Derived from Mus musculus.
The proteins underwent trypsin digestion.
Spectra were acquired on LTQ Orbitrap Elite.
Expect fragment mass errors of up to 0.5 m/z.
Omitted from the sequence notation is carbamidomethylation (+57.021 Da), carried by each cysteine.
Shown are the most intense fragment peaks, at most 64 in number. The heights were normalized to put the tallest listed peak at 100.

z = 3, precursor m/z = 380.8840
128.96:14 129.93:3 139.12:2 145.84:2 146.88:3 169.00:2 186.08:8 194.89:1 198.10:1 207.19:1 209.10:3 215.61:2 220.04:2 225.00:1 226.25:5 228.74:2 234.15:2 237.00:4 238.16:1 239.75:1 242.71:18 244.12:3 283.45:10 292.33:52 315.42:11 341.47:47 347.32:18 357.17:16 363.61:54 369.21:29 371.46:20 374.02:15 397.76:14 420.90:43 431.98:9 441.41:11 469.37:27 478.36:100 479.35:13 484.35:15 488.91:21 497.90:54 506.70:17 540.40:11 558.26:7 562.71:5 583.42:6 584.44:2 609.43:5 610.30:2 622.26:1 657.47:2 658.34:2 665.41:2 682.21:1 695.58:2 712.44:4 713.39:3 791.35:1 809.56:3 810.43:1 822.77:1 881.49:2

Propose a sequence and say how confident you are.
GKDKEVHSIK
Certainty: confident

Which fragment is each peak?
186.08 [b(2)+], 242.71 [y(4)++], 283.45 [y(5)-H2O++], 292.33 [y(5)++], 347.32 [y(3)+], 357.17 [y(6)++], 397.76 [b(7)++], 420.90 [y(7)++], 441.41 [b(8)++], 469.37 [y(8)-H2O++], 478.36 [y(8)++], 484.35 [y(4)+], 488.91 [b(9)-H2O++], 497.90 [b(9)++], 540.40 [b(5)-H2O+], 558.26 [b(5)+], 583.42 [y(5)+], 584.44 [y(5)+ M+1], 657.47 [b(6)+], 712.44 [y(6)+]

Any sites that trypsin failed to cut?
2: after K2 and K4.

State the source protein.
Serine/Arginine-related protein 53 (Rsrc1, Q9DBU6), residues 154 to 163.

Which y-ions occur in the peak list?
y3, y4, y5, y6, y7 and y8.